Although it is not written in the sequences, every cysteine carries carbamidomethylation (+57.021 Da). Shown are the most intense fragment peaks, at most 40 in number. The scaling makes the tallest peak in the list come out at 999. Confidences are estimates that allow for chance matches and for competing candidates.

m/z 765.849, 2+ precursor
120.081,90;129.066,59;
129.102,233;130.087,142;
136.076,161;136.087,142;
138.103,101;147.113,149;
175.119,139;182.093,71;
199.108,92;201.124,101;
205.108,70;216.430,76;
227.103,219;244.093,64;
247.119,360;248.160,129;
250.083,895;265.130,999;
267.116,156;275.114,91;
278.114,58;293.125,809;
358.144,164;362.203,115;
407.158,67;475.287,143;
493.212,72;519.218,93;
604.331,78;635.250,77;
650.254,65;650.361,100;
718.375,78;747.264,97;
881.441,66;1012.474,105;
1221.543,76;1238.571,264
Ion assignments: 129.102 is y1-H2O+, 130.087 is y1-NH3+, 136.076 is Imm-Y, 147.113 is y1+, 199.108 is internal PE-CO, 227.103 is internal PE, 244.093 is internal NE, 248.160 is y2+, 265.130 is a2+, 275.114 is b2-H2O+, 278.114 is internal YN, 293.125 is b2+, 358.144 is internal PEM, 362.203 is y3+, 407.158 is b6++, 475.287 is y4+, 519.218 is b4+, 604.331 is y5+, 635.250 is internal PEMYN, 650.254 is b5+, 718.375 is y6+, 881.441 is y7+, 1012.474 is y8+, 1221.543 is y10-NH3+, 1238.571 is y10+
Top hit: [Delta:H(2)C(2)]-EHPEMYNELNTK
Match confidence: 0.85
Close rivals: none
Monoisotopic mass: 1529.6820 Da
Protein match: Protein RecA (recA, B4EUV6)
Species: Proteus mirabilis

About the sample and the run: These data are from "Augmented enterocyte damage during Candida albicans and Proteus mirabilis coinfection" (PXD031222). The study's record names Candida albicans and Proteus mirabilis HI4320. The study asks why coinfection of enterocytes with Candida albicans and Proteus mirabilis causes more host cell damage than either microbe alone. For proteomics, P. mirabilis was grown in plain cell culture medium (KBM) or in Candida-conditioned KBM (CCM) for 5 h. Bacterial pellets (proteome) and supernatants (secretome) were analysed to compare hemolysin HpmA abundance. Enzyme: trypsin. Mass spectrometer: Q Exactive HF.